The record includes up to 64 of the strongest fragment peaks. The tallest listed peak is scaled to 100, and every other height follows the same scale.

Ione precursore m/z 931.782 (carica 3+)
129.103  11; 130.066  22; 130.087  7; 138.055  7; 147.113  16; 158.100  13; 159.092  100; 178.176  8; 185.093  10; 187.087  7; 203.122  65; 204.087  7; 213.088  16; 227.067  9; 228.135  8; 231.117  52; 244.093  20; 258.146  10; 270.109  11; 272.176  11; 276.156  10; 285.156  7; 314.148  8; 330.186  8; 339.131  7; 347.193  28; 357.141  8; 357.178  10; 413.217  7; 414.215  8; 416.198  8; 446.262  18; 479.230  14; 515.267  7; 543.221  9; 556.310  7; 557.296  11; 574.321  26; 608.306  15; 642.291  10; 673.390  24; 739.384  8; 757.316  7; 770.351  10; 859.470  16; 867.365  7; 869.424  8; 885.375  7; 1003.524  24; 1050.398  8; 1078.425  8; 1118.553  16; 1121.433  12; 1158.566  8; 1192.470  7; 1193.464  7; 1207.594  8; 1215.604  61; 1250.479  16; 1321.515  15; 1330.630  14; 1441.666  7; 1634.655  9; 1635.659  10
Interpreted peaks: 147.113 -> y1+, 479.230 -> y4+, 739.384 -> y6+, 1158.566 -> y10+, 1207.594 -> b13+, 129.103 -> y1-H2O+, 130.087 -> y1-NH3+, 869.424 -> y7-NH3+
Peptide: HTGPGILSMANAGPNTN[Deamidated]GSQFFIC[Carbamidomethyl]TAK at M+1
Certainty: weak
Also possible: HTGPGILSMANAGPN[Deamidated]TNGSQFFIC[Carbamidomethyl]TAK at M+1 (very weak)
Precursor neutral mass: 2792.324 Da (M+1 peak)

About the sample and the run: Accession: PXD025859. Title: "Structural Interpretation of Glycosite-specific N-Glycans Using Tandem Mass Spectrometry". Proteins reduced (DTT), alkylated (iodoacetamide), trypsin digested twice, desalted on C18/HLB; intact glycopeptides enriched by Oasis MAX and/or ZIC-HILIC in different orders; some treated with exoglycosidases; LC-MS/MS on Orbitrap Fusion Lumos with stepped collision energy. Recorded for this sample: organism: Mus musculus; material: brain; treatment: untreated; extract: MAX glycopeptide enrichment. Protease for the digest: trypsin. Measured on Orbitrap Fusion Lumos (HCD).